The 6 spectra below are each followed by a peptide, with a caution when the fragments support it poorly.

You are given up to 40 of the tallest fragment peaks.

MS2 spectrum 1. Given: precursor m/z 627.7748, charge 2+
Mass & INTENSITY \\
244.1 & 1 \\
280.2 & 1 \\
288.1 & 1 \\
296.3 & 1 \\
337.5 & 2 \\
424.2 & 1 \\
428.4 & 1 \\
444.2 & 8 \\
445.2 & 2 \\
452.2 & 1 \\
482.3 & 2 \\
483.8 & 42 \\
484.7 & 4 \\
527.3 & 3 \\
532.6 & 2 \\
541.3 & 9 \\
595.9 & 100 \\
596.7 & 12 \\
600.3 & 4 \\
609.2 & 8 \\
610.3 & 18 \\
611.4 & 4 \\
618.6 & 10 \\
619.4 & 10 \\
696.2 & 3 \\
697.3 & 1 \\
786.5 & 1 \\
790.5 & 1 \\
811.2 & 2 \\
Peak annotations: 288.1 y2 +LR; 444.2 y3 +R; 483.8 y7 2+; 696.2 b5; 811.2 b6 +D; 541.3 y4-H2O or y8 2+; 618.6 precursor-H2O 2+; 445.2 y3 13C; 697.3 b5 13C
Assignment: [Delta:H(2)C(2)]-M[Oxidation]DYEDDRLR
Estimated confidence: 90%
Precursor neutral mass: 1253.535 Da
Order taken from the database: M1-D2, Y3-D5, L8-R9

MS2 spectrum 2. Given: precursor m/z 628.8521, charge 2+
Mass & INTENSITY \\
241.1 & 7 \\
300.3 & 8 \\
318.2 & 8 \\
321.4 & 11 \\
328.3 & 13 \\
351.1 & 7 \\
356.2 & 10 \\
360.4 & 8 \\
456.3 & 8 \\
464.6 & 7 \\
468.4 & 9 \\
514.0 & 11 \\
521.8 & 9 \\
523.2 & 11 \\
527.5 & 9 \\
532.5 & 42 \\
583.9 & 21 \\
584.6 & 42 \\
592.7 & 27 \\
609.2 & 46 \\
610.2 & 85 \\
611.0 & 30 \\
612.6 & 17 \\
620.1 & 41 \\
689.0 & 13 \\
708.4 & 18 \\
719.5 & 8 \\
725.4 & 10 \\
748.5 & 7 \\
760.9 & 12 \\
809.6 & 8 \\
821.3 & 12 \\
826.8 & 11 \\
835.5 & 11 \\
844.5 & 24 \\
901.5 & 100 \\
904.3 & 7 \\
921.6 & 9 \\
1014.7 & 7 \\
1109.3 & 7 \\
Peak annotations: 318.2 y2 +E[Methyl]R; 532.5 y4 +TI; 844.5 y8; 901.5 y9 +G; 1014.7 y10 +L; 356.2 b4; 725.4 b9; 300.3 y2-H2O; 584.6 y12-H2O 2+; 708.4 b9-NH3; 921.6 b11-H2O; 328.3 a4; 620.1 precursor-H2O 2+
Assignment: AGNLGGGVVTIE[Methyl]R
Estimated confidence: 90%
Precursor neutral mass: 1255.690 Da
Order taken from the database: A1-N3, G6-V9, T10-I11, E12-R13

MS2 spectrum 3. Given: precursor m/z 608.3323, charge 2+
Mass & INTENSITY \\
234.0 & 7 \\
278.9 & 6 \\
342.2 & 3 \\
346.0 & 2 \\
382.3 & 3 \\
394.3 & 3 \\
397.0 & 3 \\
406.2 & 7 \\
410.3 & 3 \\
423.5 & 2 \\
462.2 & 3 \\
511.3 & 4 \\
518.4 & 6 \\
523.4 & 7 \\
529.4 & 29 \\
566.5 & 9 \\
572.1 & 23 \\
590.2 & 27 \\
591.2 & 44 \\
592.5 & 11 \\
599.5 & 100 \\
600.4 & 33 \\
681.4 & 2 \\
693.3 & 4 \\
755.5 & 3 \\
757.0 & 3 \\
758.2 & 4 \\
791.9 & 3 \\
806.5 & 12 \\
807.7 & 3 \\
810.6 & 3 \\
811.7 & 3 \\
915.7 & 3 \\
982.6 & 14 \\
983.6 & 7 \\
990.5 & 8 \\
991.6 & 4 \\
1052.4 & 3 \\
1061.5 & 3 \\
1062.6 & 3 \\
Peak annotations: 234.0 y2 +SK; 406.2 y4 +GD; 693.3 y7 +SAE; 806.5 y8 +I; 990.5 y10 +AI; 1061.5 y11 +A; 410.3 b4; 523.4 b5 +I; 681.4 b7 +SA; 810.6 b8 +E; 982.6 b10 +GD; 592.5 b6-H2O; 382.3 a4; 599.5 precursor-H2O 2+; 983.6 b10 13C; 991.6 y10 13C
Assignment: [Delta:H(2)C(2)]-KAAIISAEGDSK
Estimated confidence: 85%
Precursor neutral mass: 1214.650 Da
Order taken from the database: A3-I4, S6-A7, G9-D10, S11-K12

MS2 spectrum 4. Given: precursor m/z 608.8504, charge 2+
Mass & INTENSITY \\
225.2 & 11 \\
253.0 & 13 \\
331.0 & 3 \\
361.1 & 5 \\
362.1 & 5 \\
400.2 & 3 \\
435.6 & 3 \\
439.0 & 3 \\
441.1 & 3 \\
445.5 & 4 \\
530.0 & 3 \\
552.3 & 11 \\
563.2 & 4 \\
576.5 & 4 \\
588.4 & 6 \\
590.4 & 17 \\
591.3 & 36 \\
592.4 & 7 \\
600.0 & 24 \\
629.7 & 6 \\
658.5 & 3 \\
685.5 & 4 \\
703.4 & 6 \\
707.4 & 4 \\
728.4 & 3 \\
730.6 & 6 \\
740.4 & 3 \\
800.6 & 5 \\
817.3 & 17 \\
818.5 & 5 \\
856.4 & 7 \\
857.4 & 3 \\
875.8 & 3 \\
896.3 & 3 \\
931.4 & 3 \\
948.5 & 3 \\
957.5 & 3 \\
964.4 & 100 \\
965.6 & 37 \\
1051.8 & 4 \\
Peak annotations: 361.1 y3 +TLK; 588.4 y5 +VQ; 703.4 y6 +D; 817.3 y7 +N; 964.4 y8 +F; 253.0 b2 +[Delta:H(2)C(2)]-LL; 400.2 b3 +F; 728.4 b6 +NDV; 856.4 b7 +Q; 957.5 b8 +T; 685.5 y6-H2O; 225.2 a2; 600.0 precursor-H2O 2+; 818.5 y7 13C; 857.4 b7 13C; 965.6 y8 13C
Assignment: [Delta:H(2)C(2)]-LLFNDVQTLK
Estimated confidence: 70%
Precursor neutral mass: 1215.686 Da

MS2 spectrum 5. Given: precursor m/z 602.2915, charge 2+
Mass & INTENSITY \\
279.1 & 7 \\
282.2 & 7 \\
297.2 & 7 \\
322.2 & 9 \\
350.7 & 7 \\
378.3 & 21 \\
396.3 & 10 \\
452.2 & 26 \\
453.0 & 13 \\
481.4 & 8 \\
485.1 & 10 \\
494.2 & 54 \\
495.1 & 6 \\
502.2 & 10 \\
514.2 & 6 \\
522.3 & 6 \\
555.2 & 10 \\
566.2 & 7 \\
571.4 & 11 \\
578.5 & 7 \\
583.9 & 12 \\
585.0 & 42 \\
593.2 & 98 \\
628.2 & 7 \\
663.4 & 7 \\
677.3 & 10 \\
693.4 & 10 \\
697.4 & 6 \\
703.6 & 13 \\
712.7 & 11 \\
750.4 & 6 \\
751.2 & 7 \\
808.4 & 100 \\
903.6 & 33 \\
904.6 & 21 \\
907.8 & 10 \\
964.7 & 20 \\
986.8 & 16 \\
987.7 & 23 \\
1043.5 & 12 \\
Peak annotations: 322.2 y2 +FR; 578.5 y5 +AAN; 693.4 y6 +D; 808.4 y7 +D; 964.7 y9 +GV; 297.2 b3 +[Delta:H(2)C(2)]-VNG; 396.3 b4 +V; 697.4 b7 +DDA; 279.1 b3-H2O; 378.3 b4-H2O; 750.4 b8-H2O; 593.2 precursor-H2O 2+
Assignment: [Delta:H(2)C(2)]-VNGVDDAANFR
Estimated confidence: 80%
Precursor neutral mass: 1202.568 Da

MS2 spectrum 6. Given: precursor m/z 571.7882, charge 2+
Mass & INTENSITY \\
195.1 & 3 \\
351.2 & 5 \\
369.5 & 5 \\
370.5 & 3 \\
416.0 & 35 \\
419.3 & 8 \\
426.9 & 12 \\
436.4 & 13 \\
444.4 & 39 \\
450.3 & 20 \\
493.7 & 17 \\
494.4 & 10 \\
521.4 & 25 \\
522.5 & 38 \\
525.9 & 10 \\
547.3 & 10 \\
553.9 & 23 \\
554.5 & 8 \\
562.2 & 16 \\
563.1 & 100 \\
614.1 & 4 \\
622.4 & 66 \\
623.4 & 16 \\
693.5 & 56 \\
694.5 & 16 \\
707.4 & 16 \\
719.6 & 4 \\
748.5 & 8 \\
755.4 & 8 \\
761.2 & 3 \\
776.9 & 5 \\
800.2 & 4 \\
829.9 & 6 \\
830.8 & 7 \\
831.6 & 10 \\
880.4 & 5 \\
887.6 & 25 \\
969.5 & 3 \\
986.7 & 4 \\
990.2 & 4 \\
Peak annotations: 436.4 y3 +W[Trp->Kynurenin]AR; 622.4 y5 +GE; 693.5 y6 +A; 416.0 y7 2+ +H; 887.6 y8 +G; 444.4 y8 2+; 986.7 y9 +V; 522.5 y10 2+ +G; 450.3 b5; 521.4 b6 +A; 707.4 b8 +GE; 419.3 y3-NH3; 547.3 y4-H2O; 969.5 y9-NH3; 563.1 precursor-H2O 2+; 623.4 y5 13C; 694.5 y6 13C
Assignment: VGVGHAGEW[Trp->Kynurenin]AR
Estimated confidence: 90%
Precursor neutral mass: 1141.562 Da
Order taken from the database: G7-E8, W9-R11

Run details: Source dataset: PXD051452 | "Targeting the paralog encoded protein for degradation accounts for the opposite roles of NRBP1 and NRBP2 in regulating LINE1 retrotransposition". The sample was prepared from Homo sapiens. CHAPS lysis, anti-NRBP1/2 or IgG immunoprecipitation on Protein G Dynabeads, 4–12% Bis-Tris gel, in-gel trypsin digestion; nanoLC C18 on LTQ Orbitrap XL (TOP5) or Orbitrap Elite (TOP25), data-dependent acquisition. Enzymatic digestion was performed using trypsin. Fragment tolerance: 0.5 m/z.